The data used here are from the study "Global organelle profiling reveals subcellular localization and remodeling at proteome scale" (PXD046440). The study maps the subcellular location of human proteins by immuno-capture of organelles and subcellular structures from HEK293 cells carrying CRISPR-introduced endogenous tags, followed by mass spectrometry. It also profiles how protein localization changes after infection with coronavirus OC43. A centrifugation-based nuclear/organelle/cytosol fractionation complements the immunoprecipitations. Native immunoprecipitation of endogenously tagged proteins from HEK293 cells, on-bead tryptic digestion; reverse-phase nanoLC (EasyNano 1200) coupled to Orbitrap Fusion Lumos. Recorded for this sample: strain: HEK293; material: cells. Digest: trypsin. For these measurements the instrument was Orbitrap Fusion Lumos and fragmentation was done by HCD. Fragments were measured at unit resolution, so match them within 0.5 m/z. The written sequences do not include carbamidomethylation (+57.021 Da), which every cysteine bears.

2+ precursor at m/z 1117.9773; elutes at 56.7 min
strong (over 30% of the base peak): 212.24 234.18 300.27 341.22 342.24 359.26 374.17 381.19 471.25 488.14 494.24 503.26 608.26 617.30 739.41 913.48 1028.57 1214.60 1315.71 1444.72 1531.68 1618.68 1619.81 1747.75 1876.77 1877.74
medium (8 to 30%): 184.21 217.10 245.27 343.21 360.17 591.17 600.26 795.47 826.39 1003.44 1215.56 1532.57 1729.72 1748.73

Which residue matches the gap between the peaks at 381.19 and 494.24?
The match is leucine or isoleucine (L/I): gap 113.05, residue mass 113.08.

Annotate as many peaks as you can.
y2+ 234.18, y3+ 381.19, y4+ 494.24, y5+ 608.26, y6+ 739.41, y7+ 826.39, y8+ 913.48, y9+ 1028.57, y10+ 1214.60, y11+ 1315.71, y12+ 1444.72, y13+ 1531.68, y14+ 1618.68, y15+ 1747.75, y16+ 1876.77, b2+ 212.24, b3+ 359.26, b4+ 488.14, b5+ 617.30, y2-NH3+ 217.10, y5-NH3+ 591.17, y15-H2O+ 1729.72, b3-H2O+ 341.22, b3-NH3+ 342.24, b4-NH3+ 471.25, b5-NH3+ 600.26, b9-H2O+ 1003.44, a2+ 184.21, b3+ M+1 360.17, y10+ M+1 1215.56, y13+ M+1 1532.57, y14+ M+1 1619.81, y15+ M+1 1748.73, y16+ M+1 1877.74

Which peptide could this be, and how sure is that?
NPFEESSETWDSSMNLFSK - 99%